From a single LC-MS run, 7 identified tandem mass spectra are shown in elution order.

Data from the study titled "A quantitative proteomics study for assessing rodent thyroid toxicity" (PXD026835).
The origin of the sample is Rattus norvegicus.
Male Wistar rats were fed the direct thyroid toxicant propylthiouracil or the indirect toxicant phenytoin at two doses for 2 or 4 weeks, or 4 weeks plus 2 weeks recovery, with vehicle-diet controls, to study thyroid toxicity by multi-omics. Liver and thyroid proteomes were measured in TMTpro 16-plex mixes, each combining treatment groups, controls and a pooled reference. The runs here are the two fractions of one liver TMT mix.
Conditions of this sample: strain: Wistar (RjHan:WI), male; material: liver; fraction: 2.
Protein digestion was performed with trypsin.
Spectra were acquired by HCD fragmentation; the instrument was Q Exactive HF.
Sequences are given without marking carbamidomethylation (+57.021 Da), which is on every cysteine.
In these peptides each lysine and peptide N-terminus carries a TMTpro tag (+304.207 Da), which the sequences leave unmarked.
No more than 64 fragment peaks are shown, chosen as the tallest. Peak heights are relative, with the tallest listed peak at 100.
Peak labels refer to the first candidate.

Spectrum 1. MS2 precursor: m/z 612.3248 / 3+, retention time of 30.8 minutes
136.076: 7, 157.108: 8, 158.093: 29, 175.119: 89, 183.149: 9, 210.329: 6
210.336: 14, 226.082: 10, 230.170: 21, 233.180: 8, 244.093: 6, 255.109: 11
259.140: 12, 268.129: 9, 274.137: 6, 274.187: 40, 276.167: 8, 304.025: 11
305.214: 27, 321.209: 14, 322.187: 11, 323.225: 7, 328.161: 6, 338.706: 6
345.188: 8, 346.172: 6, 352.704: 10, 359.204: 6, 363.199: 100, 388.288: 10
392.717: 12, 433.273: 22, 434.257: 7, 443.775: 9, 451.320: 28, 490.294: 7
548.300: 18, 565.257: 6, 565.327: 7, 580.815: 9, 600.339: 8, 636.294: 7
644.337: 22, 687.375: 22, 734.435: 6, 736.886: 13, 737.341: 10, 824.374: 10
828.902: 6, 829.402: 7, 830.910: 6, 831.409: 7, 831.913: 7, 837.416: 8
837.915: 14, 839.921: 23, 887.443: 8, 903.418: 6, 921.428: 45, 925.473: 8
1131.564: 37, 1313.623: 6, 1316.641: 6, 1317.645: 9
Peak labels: 363.20: y3 | 175.12: y1 | 921.43: y9 | 1131.56: y11 | 158.09: y1-17 | 305.21: whole tag | 644.34: y12^2 | 687.38: b3-17 | 433.27: b1 | 548.30: b2 | 736.89: b11^2 | 259.14: y2-17 | 392.72: b4-17^2 | 352.70: b3^2 | 824.37: y8 | 737.34: y7 | 276.17: y2 | 600.34: b8^2 | 345.19: y3-18 | 157.11: y1-18 | 636.29: y6 | 346.17: y3-17 | 903.42: y9-18 | 565.26: y5
Ranking:
1) QDRPLPSTASDSTR | very high
Chemical formula: C69[13C]7H128N22[15N]2O28
Error: +1.1 ppm
Explained intensity: 57%
Cleavages seen: 11 of 13
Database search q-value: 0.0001
Precursor neutral mass: 1833.953 Da
Order not fixed by the main ion series: P4-L5, S10-D11

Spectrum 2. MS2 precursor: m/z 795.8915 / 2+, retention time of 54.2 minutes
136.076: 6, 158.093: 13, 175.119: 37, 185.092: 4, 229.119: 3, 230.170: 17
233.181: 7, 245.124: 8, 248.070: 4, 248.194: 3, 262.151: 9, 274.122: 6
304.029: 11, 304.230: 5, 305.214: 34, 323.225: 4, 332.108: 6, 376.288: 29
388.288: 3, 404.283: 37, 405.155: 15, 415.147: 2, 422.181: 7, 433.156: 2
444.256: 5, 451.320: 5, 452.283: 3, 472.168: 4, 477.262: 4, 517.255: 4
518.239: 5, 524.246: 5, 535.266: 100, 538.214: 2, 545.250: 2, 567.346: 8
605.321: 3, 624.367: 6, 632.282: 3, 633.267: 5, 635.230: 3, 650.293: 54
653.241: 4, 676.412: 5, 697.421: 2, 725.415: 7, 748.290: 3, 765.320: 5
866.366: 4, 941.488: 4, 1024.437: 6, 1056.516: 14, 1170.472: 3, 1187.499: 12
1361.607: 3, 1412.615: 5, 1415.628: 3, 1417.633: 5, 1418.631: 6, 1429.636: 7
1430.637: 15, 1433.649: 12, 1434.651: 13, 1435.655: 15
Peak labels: 535.27: y4 | 650.29: y5 | 404.28: b1 | 175.12: y1 | 305.21: whole tag | 376.29: a1 | 405.16: y3-17 | 1056.52: b7 | 158.09: y1-17 | 1187.50: y10 | 262.15: y2 | 567.35: b2 | 245.12: y2-17 | 422.18: y3 | 725.42: b4 | 1024.44: y9 | 332.11: internal-TDD | 624.37: b3 | 274.12: internal-LC | 136.08: imm(Y) | 518.24: y4-17 | 633.27: y5-17 | 765.32: y6 | 248.07: internal-CS | 866.37: y7 | 517.26: y4-18 | 941.49: b6 | 632.28: y5-18 | 1170.47: y10-17 | 229.12: internal-DL | 748.29: y6-17 | 697.42: a4 | 433.16: internal-TTDD
Ranking:
1) VYGTTDDLCSR | very high
Chemical formula: C60[13C]7H108N16[15N]2O24S
Error: +0.3 ppm
Explained intensity: 71%
Cleavages seen: 10 of 10
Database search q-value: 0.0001
Organism: Rattus norvegicus
Precursor neutral mass: 1589.768 Da
Order not fixed by the main ion series: none

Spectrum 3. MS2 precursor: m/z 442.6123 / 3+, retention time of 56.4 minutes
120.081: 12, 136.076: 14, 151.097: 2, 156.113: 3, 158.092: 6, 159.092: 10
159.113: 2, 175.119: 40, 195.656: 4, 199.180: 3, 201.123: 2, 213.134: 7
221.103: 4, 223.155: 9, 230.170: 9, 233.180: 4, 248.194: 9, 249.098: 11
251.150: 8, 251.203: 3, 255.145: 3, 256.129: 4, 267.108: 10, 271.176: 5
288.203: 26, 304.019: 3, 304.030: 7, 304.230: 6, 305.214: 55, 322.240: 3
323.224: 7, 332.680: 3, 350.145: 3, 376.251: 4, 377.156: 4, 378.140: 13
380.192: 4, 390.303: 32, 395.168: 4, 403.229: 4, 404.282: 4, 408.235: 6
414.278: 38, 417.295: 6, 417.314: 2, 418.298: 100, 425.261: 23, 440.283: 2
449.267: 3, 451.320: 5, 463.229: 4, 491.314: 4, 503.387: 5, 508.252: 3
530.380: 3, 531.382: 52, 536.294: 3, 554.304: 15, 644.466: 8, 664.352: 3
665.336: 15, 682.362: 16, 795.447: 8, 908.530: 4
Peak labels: 418.30: b1 | 305.21: whole tag | 531.38: b2 | 175.12: y1 | 390.30: a1 | 288.20: y2 | 425.26: y3 | 682.36: y5 | 554.30: y4 | 665.34: y5-17 | 249.10: internal-EH-18 | 267.11: internal-EH | 223.16: internal-HI-28 | 251.15: internal-HI | 795.45: y6 | 644.47: b3 | 213.13: y3^2 | 158.09: y1-17 | 408.24: y3-17 | 503.39: a2 | 271.18: y2-17 | 395.17: internal-QEH | 908.53: y7 | 380.19: internal-EHI | 377.16: internal-QEH-18 | 332.68: y5-18^2 | 536.29: y4-18 | 508.25: internal-LQEH | 664.35: y5-18
Ranking:
1) ILLQEHIR | very high
Chemical formula: C54[13C]7H105N15[15N]2O15
Error: -0.1 ppm
Explained intensity: 70%
Cleavages seen: 7 of 7
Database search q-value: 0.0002
Precursor neutral mass: 1324.815 Da
Order not fixed by the main ion series: none

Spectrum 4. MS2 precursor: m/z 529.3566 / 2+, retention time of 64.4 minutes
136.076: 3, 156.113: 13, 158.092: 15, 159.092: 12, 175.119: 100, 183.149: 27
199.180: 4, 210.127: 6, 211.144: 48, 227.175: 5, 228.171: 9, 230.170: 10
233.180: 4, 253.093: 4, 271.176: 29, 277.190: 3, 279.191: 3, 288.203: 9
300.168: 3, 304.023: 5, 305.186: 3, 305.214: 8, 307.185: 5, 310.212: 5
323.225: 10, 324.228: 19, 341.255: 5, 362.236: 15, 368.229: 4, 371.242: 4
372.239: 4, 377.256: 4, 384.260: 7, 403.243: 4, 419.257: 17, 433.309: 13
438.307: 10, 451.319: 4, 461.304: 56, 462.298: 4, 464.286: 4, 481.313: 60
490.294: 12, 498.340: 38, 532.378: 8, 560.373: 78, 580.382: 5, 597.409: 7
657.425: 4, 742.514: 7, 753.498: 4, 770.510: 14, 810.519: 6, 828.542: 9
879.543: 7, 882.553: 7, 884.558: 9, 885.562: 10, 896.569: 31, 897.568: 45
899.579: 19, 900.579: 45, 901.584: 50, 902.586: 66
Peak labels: 175.12: y1 | 560.37: b3 | 481.31: y4-17 | 461.30: b2 | 211.14: internal-PL | 498.34: y4 | 271.18: y2-17 | 183.15: internal-PL-28 | 324.23: internal-PLI | 362.24: b1 | 158.09: y1-17 | 770.51: b5 | 433.31: a2 | 288.20: y2 | 305.21: whole tag | 532.38: a3 | 597.41: y5 | 384.26: y3-17 | 742.51: a5 | 310.21: internal-VPL | 580.38: y5-17 | 227.18: internal-LI | 657.43: b4 | 199.18: internal-LI-28
Ranking:
1) GVVPLIR | very high
Chemical formula: C43[13C]7H89N11[15N]2O11
Error: +0.6 ppm
Explained intensity: 55%
Cleavages seen: 6 of 6
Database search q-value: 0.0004
Organism: Rattus norvegicus
Precursor neutral mass: 1056.699 Da
Order not fixed by the main ion series: none

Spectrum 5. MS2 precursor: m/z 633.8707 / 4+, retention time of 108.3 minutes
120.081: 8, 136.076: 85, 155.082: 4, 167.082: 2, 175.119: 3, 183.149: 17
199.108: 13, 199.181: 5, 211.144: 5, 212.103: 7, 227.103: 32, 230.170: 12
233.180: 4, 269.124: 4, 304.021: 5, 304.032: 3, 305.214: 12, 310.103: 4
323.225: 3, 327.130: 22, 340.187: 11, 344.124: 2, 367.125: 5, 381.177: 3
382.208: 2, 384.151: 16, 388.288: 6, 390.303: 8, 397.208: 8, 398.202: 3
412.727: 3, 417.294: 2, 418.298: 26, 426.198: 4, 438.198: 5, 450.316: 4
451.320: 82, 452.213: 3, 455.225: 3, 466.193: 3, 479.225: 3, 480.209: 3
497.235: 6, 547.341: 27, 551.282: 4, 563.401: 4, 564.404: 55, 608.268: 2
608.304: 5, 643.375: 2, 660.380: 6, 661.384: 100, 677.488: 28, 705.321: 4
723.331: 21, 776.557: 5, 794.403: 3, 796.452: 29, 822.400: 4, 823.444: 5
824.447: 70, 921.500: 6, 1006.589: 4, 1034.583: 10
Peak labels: 661.38: b3 | 136.08: imm(Y) | 451.32: y1 | 824.45: b4 | 564.40: y2 | 227.10: internal-PE | 796.45: a4 | 677.49: y3 | 547.34: b2 | 418.30: b1 | 327.13: internal-PND | 183.15: internal-PI-28 | 384.15: internal-GPND | 199.11: internal-PE-28 | 305.21: whole tag | 340.19: internal-IPE | 1034.58: b6 | 397.21: internal-PELG | 390.30: a1 | 212.10: internal-PN | 921.50: b5 | 776.56: y4 | 211.14: internal-PI | 608.30: internal-PELGPN | 269.12: internal-GPN | 426.20: internal-PNDV | 1006.59: a6 | 155.08: internal-GP | 643.38: b3-18 | 382.21: internal-LGPN
Ranking:
1) LENYPIPELGPNDVLLK | very high
Chemical formula: C105[13C]14H192N22[15N]4O33
Error: +1.6 ppm
Explained intensity: 82%
Cleavages seen: 10 of 16
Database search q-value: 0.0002
Organism: Rattus norvegicus
Precursor neutral mass: 2531.454 Da
Order not fixed by the main ion series: P7-D13

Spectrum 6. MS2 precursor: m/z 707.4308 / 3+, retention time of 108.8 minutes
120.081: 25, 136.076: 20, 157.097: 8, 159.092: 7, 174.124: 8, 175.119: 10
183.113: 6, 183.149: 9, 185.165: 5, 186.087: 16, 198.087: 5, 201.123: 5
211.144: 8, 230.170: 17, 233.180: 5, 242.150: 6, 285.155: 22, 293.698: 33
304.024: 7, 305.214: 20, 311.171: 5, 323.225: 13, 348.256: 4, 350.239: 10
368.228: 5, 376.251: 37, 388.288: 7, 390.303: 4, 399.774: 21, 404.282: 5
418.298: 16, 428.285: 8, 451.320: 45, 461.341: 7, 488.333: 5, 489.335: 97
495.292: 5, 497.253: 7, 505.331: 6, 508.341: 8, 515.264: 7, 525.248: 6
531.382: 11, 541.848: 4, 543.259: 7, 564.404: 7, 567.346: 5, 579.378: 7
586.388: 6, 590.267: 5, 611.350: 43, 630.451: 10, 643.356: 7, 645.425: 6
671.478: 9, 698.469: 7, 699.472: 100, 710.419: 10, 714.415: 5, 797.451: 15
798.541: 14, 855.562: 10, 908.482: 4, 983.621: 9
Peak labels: 699.47: b4 | 489.34: b2 | 451.32: y1 | 611.35: y2 | 376.25: b1 | 285.16: internal-VGQ | 305.21: whole tag | 186.09: internal-GQ | 797.45: y4 | 798.54: b5 | 710.42: y3 | 855.56: b6 | 671.48: a4 | 183.15: internal-IP-28 | 983.62: b7 | 157.10: internal-VG | 211.14: internal-IP | 461.34: a2 | 242.15: internal-LQ | 586.39: b3 | 495.29: internal-PIVGQ | 348.26: a1 | 908.48: y5-17
Ranking:
1) AIPIVGQVLQSVCK | very high
Chemical formula: C83[13C]14H168N20[15N]4O25S
Error: +1.0 ppm
Explained intensity: 58%
Cleavages seen: 11 of 13
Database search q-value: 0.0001
Organism: Rattus norvegicus
Precursor neutral mass: 2119.271 Da
Order not fixed by the main ion series: V8-Q10

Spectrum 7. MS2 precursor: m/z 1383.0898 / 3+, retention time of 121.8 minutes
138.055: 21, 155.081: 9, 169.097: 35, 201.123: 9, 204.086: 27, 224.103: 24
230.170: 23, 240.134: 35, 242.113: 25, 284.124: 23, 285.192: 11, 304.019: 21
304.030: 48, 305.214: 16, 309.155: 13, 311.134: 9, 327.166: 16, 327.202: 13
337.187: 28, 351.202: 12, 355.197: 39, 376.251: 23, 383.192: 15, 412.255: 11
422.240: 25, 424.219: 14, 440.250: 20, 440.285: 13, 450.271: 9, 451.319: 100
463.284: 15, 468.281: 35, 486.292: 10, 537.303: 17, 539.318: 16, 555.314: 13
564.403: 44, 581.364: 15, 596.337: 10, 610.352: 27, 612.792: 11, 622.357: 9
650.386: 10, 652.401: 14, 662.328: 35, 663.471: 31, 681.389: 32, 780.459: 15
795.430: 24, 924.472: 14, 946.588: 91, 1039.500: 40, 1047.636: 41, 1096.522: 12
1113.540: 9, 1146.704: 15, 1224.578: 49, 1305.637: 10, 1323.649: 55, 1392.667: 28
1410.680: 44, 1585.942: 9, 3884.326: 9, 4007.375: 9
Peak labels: 451.32: y1 | 946.59: y6 | 1323.65: b10 | 1224.58: b9 | 1410.68: b11 | 564.40: y2 | 1047.64: y7 | 1039.50: b7 | 355.20: internal-PGSL | 169.10: internal-PA | 240.13: internal-PAA | 468.28: internal-PGSLL | 681.39: b4 | 663.47: y3 | 1392.67: b11-18 | 610.35: b3 | 242.11: internal-SPG | 224.10: internal-SPG-18 | 795.43: b5 | 376.25: b1 | 284.12: internal-PAD | 440.25: internal-PAASL | 539.32: internal-PAASLV | 327.17: internal-PAAS | 305.21: whole tag | 1146.70: y8 | 463.28: b2 | 581.36: internal-PGSLLL | 383.19: internal-PADV | 924.47: b6 | 1096.52: b8 | 1305.64: b10-18 | 201.12: internal-SL | 1585.94: y13 | 155.08: internal-PG
Ranking:
1) ASFANEDGQVSPGSLLLAGAIAGMPAASLVTPADVIK | very high
Chemical formula: C172[13C]14H306N42[15N]4O57S
Error: -1.4 ppm
Explained intensity: 69%
Cleavages seen: 18 of 36
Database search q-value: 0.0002
Organism: Rattus norvegicus
Precursor neutral mass: 4146.248 Da
Order not fixed by the main ion series: P12-M24, P25-L29, P32-D34